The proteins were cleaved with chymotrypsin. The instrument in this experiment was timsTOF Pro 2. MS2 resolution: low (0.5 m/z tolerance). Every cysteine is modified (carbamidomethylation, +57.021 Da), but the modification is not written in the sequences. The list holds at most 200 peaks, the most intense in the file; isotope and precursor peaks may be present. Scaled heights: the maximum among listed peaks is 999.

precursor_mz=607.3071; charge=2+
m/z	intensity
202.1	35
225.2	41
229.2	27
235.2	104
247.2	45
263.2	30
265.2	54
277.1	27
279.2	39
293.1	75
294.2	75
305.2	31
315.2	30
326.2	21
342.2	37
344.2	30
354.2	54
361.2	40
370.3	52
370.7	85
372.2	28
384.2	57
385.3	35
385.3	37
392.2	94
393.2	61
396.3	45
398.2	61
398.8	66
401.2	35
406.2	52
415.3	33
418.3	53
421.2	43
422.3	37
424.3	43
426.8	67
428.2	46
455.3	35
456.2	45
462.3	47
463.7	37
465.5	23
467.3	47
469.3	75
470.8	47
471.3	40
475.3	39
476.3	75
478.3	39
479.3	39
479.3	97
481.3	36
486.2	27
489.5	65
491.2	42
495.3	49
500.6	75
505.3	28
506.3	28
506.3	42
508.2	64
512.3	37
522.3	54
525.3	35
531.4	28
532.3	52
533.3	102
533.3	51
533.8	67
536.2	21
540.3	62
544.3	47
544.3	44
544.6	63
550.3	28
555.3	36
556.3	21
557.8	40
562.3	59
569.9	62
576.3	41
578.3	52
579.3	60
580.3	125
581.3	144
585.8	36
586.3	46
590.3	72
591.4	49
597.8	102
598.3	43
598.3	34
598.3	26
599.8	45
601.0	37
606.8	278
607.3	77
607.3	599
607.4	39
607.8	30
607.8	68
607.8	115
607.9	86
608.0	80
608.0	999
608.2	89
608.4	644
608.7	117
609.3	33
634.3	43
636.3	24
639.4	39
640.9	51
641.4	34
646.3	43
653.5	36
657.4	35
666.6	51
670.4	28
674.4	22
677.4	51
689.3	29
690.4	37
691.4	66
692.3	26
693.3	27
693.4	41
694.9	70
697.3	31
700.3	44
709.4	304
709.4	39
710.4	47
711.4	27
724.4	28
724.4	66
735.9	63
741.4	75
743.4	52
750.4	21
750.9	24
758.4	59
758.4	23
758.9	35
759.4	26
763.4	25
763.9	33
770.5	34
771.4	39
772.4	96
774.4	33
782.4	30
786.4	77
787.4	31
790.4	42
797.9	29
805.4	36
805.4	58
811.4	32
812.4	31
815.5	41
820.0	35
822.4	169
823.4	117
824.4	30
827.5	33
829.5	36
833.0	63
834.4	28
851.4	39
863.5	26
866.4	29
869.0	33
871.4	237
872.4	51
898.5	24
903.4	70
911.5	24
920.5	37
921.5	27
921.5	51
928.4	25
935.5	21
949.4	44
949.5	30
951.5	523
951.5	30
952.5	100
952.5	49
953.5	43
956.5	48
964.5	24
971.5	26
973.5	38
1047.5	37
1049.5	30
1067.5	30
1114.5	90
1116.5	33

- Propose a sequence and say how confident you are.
  VYELETGKQF
P(correct): 0.99

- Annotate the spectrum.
  294.2 y2 | 422.3 y3 | 479.3 y4 | 580.3 y5 | 709.4 y6 | 822.4 y7 | 951.5 y8 | 1114.5 y9 | 263.2 b2 | 392.2 b3 | 505.3 b4 | 634.3 b5 | 920.5 b8 | 277.1 y2-NH3 | 462.3 y4-NH3 | 562.3 y5-H2O | 691.4 y6-H2O | 805.4 y7-NH3 | 774.4 b7-H2O | 903.4 b8-NH3 | 235.2 a2 | 598.3 parent-H2O^2 | 921.5 b8+i

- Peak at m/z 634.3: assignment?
  The peak at m/z 634.3 is assigned to b5, which represents the first 5 residues (VYELE), charge 1+.